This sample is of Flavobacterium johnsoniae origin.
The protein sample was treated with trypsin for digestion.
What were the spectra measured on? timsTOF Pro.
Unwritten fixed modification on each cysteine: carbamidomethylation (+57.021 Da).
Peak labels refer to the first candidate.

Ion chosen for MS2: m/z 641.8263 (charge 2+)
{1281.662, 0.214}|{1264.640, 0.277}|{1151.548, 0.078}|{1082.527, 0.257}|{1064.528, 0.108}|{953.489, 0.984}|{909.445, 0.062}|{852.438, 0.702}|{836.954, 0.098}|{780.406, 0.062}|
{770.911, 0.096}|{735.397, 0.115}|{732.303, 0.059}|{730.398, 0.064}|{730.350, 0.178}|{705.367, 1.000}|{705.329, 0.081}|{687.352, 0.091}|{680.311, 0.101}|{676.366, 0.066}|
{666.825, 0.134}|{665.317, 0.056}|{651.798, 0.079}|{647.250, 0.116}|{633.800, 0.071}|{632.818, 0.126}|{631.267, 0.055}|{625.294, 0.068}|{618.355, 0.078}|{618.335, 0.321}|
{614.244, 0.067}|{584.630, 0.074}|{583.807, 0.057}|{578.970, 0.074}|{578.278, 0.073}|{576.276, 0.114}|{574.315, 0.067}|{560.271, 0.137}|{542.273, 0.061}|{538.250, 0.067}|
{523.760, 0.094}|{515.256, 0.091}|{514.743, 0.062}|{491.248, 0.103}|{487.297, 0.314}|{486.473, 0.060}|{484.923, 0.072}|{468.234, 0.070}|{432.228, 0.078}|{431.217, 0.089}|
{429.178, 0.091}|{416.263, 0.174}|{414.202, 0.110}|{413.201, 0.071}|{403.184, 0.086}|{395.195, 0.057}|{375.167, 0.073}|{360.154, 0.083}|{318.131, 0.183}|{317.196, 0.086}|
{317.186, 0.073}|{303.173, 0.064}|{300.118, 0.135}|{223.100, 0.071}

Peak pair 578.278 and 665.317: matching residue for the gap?
The gap comes to 87.039. The residue that fits is serine (S), residue mass 87.032.

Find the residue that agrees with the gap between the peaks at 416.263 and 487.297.
The difference is 71.034, which corresponds to alanine (A), residue mass 71.037.

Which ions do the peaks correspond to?
y(3)+ +AAR 317.196; y(4)+ +V 416.263; y(5)+ +A 487.297; y(6)+ +M 618.335; y(7)+ +S 705.367; y(8)+ +F 852.438; y(9)+ +T 953.489; y(10)+ +E 1082.527; b(4)+ 431.217; b(5)+ +F 578.278; b(6)+ +S 665.317; y(7)-H2O+ 687.352; y(9)-H2O++ 468.234; y(10)-H2O+ 1064.528; y(11)-H2O+ 1151.548; y(11)-H2O++ 576.276; b(4)-H2O+ 413.201; b(5)-H2O+ 560.271; prec-H2O++ 632.818; int. SET-H2O 300.118; int. SET 318.131

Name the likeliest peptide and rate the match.
- LSETFSMAVAAR | 99%

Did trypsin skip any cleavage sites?
No site was missed.